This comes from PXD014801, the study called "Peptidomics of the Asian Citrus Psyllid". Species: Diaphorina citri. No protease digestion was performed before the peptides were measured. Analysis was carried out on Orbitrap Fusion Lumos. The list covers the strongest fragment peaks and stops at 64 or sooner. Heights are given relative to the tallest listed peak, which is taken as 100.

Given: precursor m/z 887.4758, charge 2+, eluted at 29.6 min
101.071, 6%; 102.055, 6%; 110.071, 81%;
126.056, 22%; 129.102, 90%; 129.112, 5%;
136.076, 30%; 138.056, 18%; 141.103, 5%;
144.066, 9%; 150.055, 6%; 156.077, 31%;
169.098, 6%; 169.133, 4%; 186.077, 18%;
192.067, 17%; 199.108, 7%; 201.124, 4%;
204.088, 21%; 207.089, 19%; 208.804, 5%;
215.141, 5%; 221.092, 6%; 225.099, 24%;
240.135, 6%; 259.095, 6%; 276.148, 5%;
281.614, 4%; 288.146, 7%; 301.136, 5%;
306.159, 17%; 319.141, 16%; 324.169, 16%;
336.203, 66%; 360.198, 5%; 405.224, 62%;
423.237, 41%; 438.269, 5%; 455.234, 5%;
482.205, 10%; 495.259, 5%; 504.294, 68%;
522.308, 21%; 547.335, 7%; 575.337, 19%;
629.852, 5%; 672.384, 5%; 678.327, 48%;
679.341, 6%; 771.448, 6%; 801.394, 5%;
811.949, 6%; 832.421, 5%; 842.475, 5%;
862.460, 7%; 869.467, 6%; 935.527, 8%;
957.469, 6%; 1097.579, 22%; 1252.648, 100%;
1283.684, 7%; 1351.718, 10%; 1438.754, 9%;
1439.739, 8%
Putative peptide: VVHSVPVVAAHPVYYH (secure)
Modified residues: none | Elemental formula: C85H124N22O20 | Share of listed intensity explained: 61% | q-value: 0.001 | Species: Diaphorina citri | Order taken from the database: V1-H3, P6-V8, A9-H11, P12-V13
Matched peaks: 110.071 = imm. H | 136.076 = imm. Y | 156.077 = y1 | 207.089 = int(HS-H2O) | 225.099 = int(HS) | 306.159 = int(AHP) | 319.141 = y2 | 324.169 = int(VHS) | 336.203 = b3 | 405.224 = b4-H2O | 423.237 = b4 | 438.269 = int(PVVAA) | 482.205 = y3 | 504.294 = b5-H2O | 522.308 = b5 | 678.327 = y5 | 957.469 = y8 | 1252.648 = y11 | 1351.718 = y12 | 1438.754 = y13